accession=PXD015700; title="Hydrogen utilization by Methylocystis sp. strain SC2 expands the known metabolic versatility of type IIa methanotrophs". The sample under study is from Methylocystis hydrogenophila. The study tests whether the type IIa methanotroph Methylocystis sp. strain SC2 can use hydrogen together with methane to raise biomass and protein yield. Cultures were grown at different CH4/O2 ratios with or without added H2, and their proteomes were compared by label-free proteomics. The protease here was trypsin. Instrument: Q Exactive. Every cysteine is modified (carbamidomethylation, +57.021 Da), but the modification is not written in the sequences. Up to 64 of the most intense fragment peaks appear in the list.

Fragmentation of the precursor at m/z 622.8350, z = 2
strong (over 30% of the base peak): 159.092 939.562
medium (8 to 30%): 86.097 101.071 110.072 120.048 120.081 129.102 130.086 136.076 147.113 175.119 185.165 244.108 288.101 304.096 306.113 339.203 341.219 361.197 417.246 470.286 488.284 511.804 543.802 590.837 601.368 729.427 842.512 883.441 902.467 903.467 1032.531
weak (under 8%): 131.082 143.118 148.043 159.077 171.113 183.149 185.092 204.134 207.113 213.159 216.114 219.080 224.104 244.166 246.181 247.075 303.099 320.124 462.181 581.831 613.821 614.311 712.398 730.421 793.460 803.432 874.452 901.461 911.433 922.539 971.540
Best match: GTM[+15.9949]PLQIAGNVK, 0.99
Modified residues: oxidation on M3
Neutral mass: 1243.655 Da
Residues the ladder does not order: G1-T2, G9-N10
Peak identities: 86.097 = imm L/I | 101.071 = imm Q | 129.102 = y1-H2O | 130.086 = y1-NH3 | 131.082 = a2 | 147.113 = y1 | 159.077 = b2 | 246.181 = y2 | 288.101 = b3-H2O | 306.113 = b3 | 339.203 = PLQ internal | 417.246 = y4 | 470.286 = y9++ | 488.284 = y5 | 511.804 = y10-CH4SO++ | 543.802 = y10++ | 590.837 = precursor-CH4SO++ | 601.368 = y6 | 712.398 = y7-NH3 | 729.427 = y7 | 842.512 = y8 | 922.539 = y9-NH3 | 939.562 = y9